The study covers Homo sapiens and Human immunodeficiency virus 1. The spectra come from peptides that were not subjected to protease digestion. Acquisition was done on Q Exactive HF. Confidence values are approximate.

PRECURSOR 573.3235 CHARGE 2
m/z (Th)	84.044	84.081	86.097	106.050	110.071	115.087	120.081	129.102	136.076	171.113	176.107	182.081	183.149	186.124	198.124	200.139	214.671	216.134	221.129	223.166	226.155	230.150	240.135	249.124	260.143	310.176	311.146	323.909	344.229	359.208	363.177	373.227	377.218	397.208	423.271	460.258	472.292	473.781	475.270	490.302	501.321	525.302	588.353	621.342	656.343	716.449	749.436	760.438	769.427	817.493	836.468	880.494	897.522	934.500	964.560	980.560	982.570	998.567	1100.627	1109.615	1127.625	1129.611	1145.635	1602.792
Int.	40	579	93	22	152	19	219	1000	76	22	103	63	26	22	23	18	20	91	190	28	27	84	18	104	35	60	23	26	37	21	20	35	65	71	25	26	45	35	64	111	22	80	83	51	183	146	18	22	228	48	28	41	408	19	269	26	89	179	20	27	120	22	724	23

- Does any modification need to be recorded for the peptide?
  The answer is no.

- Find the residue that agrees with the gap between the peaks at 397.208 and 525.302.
  The peaks are 128.094 apart, matching lysine (K) with residue mass 128.095.

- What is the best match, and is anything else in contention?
  FTKIMKSKY [very high]

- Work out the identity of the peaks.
  182.081 -> y1 +Y; 310.176 -> y2 +K; 397.208 -> y3 +S; 525.302 -> y4 +K; 656.343 -> y5 +M; 769.427 -> y6 +I; 897.522 -> y7 +K; 998.567 -> y8 +T; 249.124 -> b2 +FT; 377.218 -> b3 +K; 490.302 -> b4 +I; 621.342 -> b5 +M; 749.436 -> b6 +K; 836.468 -> b7 +S; 964.560 -> b8 +K; 880.494 -> y7-NH3; 980.560 -> y8-H2O; 359.208 -> b3-H2O; 472.292 -> b4-H2O; 473.781 -> b8-H2O(2+); 221.129 -> a2; 1145.635 -> precursor; 198.124 -> int(KS-H2O); 216.134 -> int(KS); 230.150 -> int(TK); 260.143 -> int(MK); 344.229 -> int(KSK); 373.227 -> int(KIM); 460.258 -> int(IMKS); 475.270 -> int(MKSK); 501.321 -> int(KIMK); 84.081 -> immonium K-NH3; 86.097 -> immonium L/I; 120.081 -> immonium F; 136.076 -> immonium Y

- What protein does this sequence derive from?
  Phospholipase D1 (PLD1, Q13393, Homo sapiens), residues 703 to 711.

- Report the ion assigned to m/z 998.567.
  m/z 998.567 = y8; the last 8 residues (TKIMKSKY), charge 1+.

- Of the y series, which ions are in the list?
  y1, y2, y3, y4, y5, y6, y7 and y8.

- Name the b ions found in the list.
  b2, b3, b4, b5, b6, b7 and b8.